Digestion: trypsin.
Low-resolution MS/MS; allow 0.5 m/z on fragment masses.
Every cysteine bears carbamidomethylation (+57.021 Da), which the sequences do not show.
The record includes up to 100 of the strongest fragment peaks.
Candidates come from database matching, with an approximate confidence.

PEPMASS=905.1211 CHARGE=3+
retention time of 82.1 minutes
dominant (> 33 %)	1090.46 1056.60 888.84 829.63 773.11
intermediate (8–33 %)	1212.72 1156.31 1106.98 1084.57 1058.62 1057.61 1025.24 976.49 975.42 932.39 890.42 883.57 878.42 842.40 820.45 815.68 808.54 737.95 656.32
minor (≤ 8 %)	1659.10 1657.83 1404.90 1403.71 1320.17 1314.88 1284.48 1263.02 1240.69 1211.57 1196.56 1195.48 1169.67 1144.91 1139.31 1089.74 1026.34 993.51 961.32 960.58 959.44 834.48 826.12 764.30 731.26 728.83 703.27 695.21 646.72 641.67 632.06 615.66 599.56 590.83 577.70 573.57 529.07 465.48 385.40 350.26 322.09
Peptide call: GLEDCRLDHTLYALPGPTIEDLSK
ID confidence: 90%
Molecular formula: C118H189N31O40S; Monoisotopic mass: 2712.3429 Da; Mass error: -0.5 ppm; Matched intensity: 42%; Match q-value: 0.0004
Fragment annotation:
- 529.07: y10^2
- 599.56: b10^2
- 731.26: b6
- 773.11: b13^2
- 820.45: b14-H2O^2
- 829.63: b14^2
- 878.42: y16^2 or b15^2
- 1056.60: y10
- 1057.61: y10 M+1
- 1169.67: y11
- 1403.71: y13
- 1404.90: y13 M+1
- 1657.83: b14